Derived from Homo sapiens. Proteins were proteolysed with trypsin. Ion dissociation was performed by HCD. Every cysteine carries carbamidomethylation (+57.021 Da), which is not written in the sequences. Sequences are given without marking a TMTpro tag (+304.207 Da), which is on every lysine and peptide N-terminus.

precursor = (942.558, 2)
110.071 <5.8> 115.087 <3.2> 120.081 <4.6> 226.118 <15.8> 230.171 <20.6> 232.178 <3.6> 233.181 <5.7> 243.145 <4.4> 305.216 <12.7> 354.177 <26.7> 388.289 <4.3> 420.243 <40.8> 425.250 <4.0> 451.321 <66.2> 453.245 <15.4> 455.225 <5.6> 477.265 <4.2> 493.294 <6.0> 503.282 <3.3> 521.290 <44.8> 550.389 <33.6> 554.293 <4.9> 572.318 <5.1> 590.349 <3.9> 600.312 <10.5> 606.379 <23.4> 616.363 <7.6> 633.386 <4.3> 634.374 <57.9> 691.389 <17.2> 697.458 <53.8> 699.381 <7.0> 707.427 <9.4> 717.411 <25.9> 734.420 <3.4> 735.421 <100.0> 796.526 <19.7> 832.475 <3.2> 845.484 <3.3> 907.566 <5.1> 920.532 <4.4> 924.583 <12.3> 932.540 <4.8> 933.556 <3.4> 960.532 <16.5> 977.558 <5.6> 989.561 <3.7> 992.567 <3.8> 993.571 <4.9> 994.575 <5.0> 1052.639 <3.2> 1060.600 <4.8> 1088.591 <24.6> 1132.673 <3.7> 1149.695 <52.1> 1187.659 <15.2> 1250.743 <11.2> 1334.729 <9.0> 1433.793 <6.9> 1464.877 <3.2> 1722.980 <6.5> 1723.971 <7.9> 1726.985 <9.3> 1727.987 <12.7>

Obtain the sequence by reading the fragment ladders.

Precursor m/z 942.558, charge 2+, neutral mass 1883.101 Da.

From the C-terminus, the y series, with water plus one proton (19.018) as its origin:
y1 451.321: +432.303 = K(+304.21)
y2 550.389: +99.068 = V
y3 697.458: +147.069 = F
y4 796.526: +99.068 = V
y5 924.583: +128.057 = Q
y6 1052.639: +128.056 = Q
y7 1149.695: +97.056 = P
y8 1250.743: +101.048 = T
y10 1464.877: +214.134 = possibly L/I + T
Intact peptide (MH+) less the final y ion: 419.23 = D with the terminal +304.21

Take a proton (1.007) as the start and read the b series from the N-terminus:
b1 420.243: +419.236 = D with the terminal +304.21
b2 521.290: +101.047 = T
b3 634.374: +113.084 = L/I
b4 735.421: +101.047 = T
b5 832.475: +97.054 = P
b6 960.532: +128.057 = Q
b7 1088.591: +128.059 = Q
b8 1187.659: +99.068 = V
b9 1334.729: +147.070 = F
b10 1433.793: +99.064 = V
Last b ion to whole peptide (MH+, less water): 432.31 = K(+304.21)

So the match is DTITPQQVFVK, and its mass works out to 1883.101 Da. Caveat: nothing in these steps tells L from I.

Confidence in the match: 99%
Peak identities: b4 at 735.421, y1 at 451.321, b3 at 634.374, y3 at 697.458, y7 at 1149.695, b2 at 521.290, b1 at 420.243, y2 at 550.389, PQQ internal at 354.177, b4-H2O at 717.411, b7 at 1088.591, a3 at 606.379, y4 at 796.526, b6 at 960.532, PQ internal at 226.118, PQQV internal at 453.245, b8 at 1187.659, whole tag at 305.216, y5 at 924.583, y8 at 1250.743, PQQVF internal at 600.312, a4 at 707.427, b9 at 1334.729, b3-H2O at 616.363, PQQVFV internal at 699.381, b10 at 1433.793, a2 at 493.294, TPQQ internal at 455.225, y5-NH3 at 907.566, a6 at 932.540, a7 at 1060.600, immonium F at 120.081, y7-NH3 at 1132.673, precursor-H2O++ at 933.556, b2-H2O at 503.282, y6 at 1052.639, b5 at 832.475, y10 at 1464.877